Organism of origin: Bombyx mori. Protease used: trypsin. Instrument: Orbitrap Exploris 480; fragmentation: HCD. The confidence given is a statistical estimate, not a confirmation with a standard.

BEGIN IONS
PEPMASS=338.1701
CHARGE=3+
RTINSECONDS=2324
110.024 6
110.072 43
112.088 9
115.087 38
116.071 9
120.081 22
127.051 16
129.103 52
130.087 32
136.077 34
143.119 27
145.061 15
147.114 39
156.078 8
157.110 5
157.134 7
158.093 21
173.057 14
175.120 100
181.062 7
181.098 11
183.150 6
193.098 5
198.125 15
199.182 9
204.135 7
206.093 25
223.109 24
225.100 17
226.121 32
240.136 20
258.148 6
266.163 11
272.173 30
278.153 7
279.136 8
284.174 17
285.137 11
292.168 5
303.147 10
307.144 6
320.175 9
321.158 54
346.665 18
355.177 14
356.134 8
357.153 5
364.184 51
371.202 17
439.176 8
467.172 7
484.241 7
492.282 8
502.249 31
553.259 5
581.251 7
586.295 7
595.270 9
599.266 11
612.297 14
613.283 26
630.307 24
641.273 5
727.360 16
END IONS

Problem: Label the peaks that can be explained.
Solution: y1 +K at 147.114; y2 +H at 284.174; y4 +MS at 502.249; y5 +Q at 630.307; y6 +P at 727.360; y6²⁺ at 364.184; b2 +DG at 173.057; y1-H2O at 129.103; y1-NH3 at 130.087; y2-H2O at 266.163; y4-H2O at 484.241; y5-H2O at 612.297; y5-NH3 at 613.283; y5-NH3²⁺ at 307.144; y6-H2O²⁺ at 355.177; a2 at 145.061; a3 at 258.148; internal-PQMSH at 581.251; immonium H at 110.072

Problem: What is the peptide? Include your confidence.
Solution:
1. DGLPQMSHK [99%]

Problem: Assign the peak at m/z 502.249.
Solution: The m/z 502.249 peak is y4, meaning the last 4 residues (MSHK), charge 1+.